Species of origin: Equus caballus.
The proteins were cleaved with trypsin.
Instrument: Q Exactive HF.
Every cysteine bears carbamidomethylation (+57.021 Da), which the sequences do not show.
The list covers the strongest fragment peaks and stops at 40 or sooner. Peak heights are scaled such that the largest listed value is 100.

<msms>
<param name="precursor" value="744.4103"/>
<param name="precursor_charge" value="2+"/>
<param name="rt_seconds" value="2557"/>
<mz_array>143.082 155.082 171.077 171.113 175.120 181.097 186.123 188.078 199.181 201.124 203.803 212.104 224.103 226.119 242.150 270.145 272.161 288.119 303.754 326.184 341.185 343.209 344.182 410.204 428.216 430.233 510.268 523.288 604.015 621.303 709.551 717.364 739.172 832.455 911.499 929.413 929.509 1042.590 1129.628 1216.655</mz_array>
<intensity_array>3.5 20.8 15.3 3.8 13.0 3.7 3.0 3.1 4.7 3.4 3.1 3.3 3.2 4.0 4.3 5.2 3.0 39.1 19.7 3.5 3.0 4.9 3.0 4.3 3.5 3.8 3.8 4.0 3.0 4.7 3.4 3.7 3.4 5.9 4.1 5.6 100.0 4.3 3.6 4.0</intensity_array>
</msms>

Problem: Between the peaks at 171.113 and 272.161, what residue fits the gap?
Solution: gap=101.048; residue=threonine (T); residue mass=101.048

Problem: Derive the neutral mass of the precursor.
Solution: Neutral mass = 2 × (m/z − 1.00728) = 1486.806 Da.

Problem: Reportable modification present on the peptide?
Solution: Negative.

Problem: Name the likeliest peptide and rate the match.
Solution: LGTSSLPTSTSLPAR
Reliability: 99%

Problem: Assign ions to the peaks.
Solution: 171.113: b2 | 175.120: y1 | 201.124: SL internal | 272.161: b3 | 326.184: y3-NH3 | 341.185: b4-H2O | 343.209: y3 | 428.216: b5-H2O | 832.455: y8 | 911.499: y9-H2O | 929.509: y9 | 1042.590: y10 | 1129.628: y11 | 1216.655: y12

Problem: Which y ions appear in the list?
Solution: y1, y3, y8, y9, y10, y11 and y12.

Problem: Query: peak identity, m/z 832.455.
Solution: For m/z 832.455, the assignment is y8: the last 8 residues (TSTSLPAR), charge 1+.

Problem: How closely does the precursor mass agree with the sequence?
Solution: The deviation from the calculated m/z of 744.4068 is +4.7 ppm.

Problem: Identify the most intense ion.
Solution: At m/z 929.509: y9, corresponding to the last 9 residues (PTSTSLPAR), charge 1+.